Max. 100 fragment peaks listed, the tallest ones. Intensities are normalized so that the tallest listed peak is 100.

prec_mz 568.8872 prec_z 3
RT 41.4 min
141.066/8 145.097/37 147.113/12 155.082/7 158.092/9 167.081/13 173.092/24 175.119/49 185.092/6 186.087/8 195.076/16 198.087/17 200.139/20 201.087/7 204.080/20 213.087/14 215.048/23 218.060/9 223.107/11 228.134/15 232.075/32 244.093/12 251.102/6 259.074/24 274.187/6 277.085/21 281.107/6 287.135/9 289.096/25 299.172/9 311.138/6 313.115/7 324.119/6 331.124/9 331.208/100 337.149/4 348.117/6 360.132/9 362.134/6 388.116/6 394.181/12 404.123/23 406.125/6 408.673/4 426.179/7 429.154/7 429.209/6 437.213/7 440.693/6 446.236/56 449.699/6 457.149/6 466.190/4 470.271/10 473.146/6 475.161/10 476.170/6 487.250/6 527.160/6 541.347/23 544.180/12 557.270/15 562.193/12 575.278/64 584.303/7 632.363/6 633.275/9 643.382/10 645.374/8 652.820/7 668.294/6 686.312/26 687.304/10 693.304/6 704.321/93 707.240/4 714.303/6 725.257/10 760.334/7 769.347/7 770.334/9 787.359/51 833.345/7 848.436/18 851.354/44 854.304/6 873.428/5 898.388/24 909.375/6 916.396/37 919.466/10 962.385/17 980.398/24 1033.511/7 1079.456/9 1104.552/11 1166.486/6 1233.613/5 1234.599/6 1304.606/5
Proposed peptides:
1. AC[Carbamidomethyl]GADSYEM[Oxidation]EEDGVR, very strong, 99%
Error: -0.3 ppm; Backbone bonds with an ion: 13 of 14; Measured neutral mass: 1703.640 Da
Peak labels:
| m/z | ion |
|---|---|
| 331.208 | y3 |
| 704.321 | y6 |
| 575.278 | y5 |
| 446.236 | y4 |
| 787.359 | y7-CH4SO |
| 175.119 | y1 |
| 851.354 | y7 |
| 916.396 | y8-CH4SO |
| 232.075 | b2 |
| 686.312 | y6-H2O |
| 289.096 | b3 |
| 980.398 | y8 |
| 259.074 | int EM[Oxidation]-H2O |
| 404.123 | int C[Carbamidomethyl]GAD |
| 277.085 | int EM[Oxidation] |
| 204.080 | a2 |
| 962.385 | y8-H2O |
| 557.270 | y5-H2O |
| 544.180 | b6-H2O |
| 562.193 | b6 |
| 244.093 | int GAD |
| 394.181 | y7-CH4SO²⁺ |
| 223.107 | int SY-CO |
| 475.161 | b5 |
| 725.257 | b7 |
| 158.092 | y1-NH3 |
| 331.124 | int GADS |
| 218.060 | int C[Carbamidomethyl]G |
| 360.132 | b4 |
| 833.345 | y7-H2O |
| 426.179 | y7²⁺ |
| 274.187 | y2 |
| 854.304 | b8 |
| 388.116 | int EM[Oxidation]E-H2O |
| 406.125 | int EM[Oxidation]E |
| 429.209 | y4-NH3 |
| 457.149 | b5-H2O |
| 251.102 | int SY |
| 707.240 | b7-H2O |

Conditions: The sample is from Homo sapiens. Conditions of this sample: material: cells; genotype: wild type EGFR; extract: EGFR immunoprecipitate; method: AP-MS, Q Exactive. Digest: trypsin. The experiment used HCD for fragmentation.